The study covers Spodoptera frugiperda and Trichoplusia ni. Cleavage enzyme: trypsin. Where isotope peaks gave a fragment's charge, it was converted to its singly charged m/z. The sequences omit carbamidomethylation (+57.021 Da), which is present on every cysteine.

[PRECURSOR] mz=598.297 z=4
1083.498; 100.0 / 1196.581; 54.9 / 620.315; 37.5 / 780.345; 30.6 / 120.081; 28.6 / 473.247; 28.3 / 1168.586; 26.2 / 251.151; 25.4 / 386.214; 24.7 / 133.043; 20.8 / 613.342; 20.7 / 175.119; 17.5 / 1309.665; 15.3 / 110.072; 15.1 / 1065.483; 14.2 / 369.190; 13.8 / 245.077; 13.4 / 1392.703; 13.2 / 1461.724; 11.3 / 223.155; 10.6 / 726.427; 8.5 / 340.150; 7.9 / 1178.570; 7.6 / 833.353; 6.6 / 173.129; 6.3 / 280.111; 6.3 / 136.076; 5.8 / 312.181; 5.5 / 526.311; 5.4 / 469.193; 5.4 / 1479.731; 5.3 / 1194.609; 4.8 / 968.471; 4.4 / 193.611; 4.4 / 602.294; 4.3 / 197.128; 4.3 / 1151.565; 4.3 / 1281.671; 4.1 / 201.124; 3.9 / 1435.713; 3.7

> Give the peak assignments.
175.119 [y1+], 386.214 [y3+], 193.611 [y3++], 473.247 [y4+], 620.315 [y5+], 780.345 [y6+], 251.151 [b2+], 968.471 [b8+], 1083.498 [b9+], 1196.581 [b10+], 1309.665 [b11+], 369.190 [y3-NH3+], 1065.483 [b9-H2O+], 1178.570 [b10-H2O+], 1392.703 [b12-H2O+], 1479.731 [b13-H2O+], 223.155 [a2+], 1168.586 [a10+], 1281.671 [a11+], 173.129 [int. SL-CO], 201.124 [int. SL], 110.072 [immonium H], 120.081 [immonium F], 133.043 [immonium C(cam)]

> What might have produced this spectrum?
HLHTLDHNDIITSLCFSPNR, 0.99

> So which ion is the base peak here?
What appears at m/z 1083.498 is b9+, namely the first 9 residues (HLHTLDHND), charge 1+.

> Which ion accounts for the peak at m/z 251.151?
m/z 251.151 is due to b2+, that is, the first 2 residues (HL), charge 1+.

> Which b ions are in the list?
b2, b8, b9, b10 and b11.